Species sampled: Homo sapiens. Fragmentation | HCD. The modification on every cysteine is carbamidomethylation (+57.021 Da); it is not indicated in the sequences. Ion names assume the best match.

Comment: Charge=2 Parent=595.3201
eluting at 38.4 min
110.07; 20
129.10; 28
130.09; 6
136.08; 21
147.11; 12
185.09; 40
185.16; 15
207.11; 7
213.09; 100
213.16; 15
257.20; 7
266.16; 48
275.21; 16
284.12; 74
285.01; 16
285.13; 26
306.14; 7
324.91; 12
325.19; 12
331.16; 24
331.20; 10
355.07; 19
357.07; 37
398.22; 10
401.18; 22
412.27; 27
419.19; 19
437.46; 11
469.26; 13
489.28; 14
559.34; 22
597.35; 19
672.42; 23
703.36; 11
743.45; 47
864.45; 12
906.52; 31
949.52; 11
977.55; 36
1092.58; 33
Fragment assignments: 147.11 y1; 275.21 y2; 412.27 y3; 559.34 y4; 672.42 y5; 743.45 y6; 906.52 y7; 977.55 y8; 489.28 y8(2+); 1092.58 y9; 213.09 b2; 284.12 b3; 129.10 y1-H2O; 130.09 y1-NH3; 257.20 y2-H2O; 185.09 a2; 266.16 internal HK; 285.13 internal FH; 306.14 internal AYA; 398.22 internal LFH; 469.26 internal ALFH; 110.07 Imm-H; 136.08 Imm-Y
Best candidate: PDAYALFHKK - confident
Molecular formula: C57H84N14O14
Theoretical neutral mass: 1188.6291 Da
Mass error: -2.9 ppm
Intensity explained: 71%
Taxon: Homo sapiens